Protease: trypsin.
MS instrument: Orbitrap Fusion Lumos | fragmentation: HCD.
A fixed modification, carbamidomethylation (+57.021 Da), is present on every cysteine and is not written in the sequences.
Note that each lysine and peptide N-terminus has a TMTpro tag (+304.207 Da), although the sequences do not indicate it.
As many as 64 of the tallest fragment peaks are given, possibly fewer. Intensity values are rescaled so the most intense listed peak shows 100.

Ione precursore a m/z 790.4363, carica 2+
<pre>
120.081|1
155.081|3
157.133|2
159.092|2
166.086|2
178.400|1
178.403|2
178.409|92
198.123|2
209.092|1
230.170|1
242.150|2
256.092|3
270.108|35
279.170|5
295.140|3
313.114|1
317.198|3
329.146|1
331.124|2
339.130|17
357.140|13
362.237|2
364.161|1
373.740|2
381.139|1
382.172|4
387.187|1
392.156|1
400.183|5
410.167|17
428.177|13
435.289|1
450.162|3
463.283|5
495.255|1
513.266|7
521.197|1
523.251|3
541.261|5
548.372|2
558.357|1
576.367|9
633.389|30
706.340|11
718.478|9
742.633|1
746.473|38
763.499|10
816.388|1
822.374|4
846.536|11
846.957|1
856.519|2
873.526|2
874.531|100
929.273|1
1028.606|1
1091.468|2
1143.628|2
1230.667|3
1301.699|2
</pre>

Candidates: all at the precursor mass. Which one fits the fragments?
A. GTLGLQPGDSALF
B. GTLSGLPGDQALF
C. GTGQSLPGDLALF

The answer is A. Tally of matched b and y ions: 13 for A, 7 for B and 6 for C.

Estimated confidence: near certain, 99%
Interpreted peaks: 874.53 b6, 746.47 b5, 270.11 int PGD, 633.39 b4, 357.14 int PGDS, 428.18 int PGDSA, 846.54 a6, 706.34 y7, 718.48 a5, 576.37 b3, 463.28 b2, 541.26 int PGDSAL, 279.17 y2, 155.08 int PG, 1230.67 b10, 548.37 a3, 1143.63 b9, 1301.70 b11, 856.52 b6-H2O, 362.24 b1, 166.09 y1, 242.15 int LQ, 331.12 int GDSA, 1028.61 b8, 387.19 int DSAL, 435.29 a2, 120.08 imm F, 816.39 y8-H2O, 558.36 b3-H2O